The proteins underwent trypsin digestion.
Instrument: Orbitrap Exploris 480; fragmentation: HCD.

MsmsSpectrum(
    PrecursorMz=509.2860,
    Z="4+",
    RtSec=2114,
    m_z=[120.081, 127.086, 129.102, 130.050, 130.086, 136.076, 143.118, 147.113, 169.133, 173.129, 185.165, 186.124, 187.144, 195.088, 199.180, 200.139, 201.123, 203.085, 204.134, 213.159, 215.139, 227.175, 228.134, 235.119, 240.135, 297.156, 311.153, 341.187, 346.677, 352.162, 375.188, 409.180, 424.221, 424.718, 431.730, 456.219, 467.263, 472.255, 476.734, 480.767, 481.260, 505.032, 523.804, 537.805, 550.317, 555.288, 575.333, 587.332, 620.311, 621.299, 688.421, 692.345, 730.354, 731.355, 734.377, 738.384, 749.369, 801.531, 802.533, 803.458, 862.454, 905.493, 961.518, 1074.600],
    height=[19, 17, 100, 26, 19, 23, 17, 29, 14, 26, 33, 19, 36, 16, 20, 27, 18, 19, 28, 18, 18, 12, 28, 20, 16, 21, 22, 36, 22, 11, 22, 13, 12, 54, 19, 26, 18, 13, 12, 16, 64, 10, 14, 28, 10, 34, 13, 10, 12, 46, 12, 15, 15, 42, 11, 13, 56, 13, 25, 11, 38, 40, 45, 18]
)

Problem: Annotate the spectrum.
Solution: y1 at 147.113, y2 at 204.134, y3 at 341.187, y4 at 456.219, y5 at 555.288, y6 at 692.345, y6++ at 346.677, y7 at 749.369, y7++ at 375.188, y8 at 862.454, y8++ at 431.730, y9 at 961.518, y9++ at 481.260, y10 at 1074.600, y10++ at 537.805, y15+++ at 550.317, b1 at 130.050, b5 at 620.311, b7++ at 424.221, b8++ at 480.767, y1-H2O at 129.102, y1-NH3 at 130.086, y2-H2O at 186.124, y7-H2O at 731.355, b8-NH3++ at 472.255, precursor-NH3++++ at 505.032, internal IV-CO at 185.165, internal GH at 195.088, internal LI-CO at 199.180, internal LN-CO at 200.139, internal IV at 213.159, internal LI at 227.175, internal LN at 228.134, internal PH at 235.119, internal HVD at 352.162, internal GHVD at 409.180, internal PHLNL at 575.333

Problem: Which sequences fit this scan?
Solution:
1) (ac)-SQKPHLNLIVIGHVDHGK 99%

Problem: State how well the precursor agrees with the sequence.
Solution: Calc. m/z 509.2865, error -1.1 ppm.

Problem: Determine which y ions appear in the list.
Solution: y1, y2, y3, y4, y5, y6, y7, y8, y9, y10 and y15.